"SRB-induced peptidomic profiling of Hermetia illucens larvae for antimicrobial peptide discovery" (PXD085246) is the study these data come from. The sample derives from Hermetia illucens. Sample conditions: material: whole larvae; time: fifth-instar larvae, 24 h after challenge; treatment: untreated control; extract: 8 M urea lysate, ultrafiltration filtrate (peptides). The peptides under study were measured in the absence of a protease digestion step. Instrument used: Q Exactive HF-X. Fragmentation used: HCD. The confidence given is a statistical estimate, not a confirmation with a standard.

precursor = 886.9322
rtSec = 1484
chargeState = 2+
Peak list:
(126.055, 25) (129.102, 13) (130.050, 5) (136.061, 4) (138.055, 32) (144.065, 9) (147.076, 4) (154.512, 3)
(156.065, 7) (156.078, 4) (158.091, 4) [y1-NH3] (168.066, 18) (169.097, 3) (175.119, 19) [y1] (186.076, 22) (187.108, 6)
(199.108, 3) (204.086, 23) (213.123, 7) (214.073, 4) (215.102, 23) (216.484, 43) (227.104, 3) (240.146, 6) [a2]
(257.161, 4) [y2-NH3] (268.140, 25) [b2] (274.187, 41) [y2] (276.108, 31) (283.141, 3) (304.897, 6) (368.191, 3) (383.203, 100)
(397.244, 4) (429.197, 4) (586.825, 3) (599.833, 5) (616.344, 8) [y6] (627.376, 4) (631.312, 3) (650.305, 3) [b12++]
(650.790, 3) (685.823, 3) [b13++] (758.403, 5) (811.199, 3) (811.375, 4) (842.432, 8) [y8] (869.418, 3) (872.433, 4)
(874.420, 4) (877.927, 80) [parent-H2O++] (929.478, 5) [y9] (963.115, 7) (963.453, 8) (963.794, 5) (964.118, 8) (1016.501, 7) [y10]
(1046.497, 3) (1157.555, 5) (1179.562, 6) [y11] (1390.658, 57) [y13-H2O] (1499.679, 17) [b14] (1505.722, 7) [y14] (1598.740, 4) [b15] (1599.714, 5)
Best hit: [Gln->pyro-Glu]-QRPTQYSSPEAAAEVR, probability 0.99
PTMs: cyclisation to pyroglutamate on the N-terminus
Molecular formula: C75H117N23O27
Calculated mass: 1771.8489 Da
Precursor error: +0.5 ppm
Bonds covered: 10 of 15
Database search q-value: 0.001
Precursor neutral mass: 1771.850 Da
Residues whose order the peaks leave open: Q1-R2, P3-Q5, P9-E10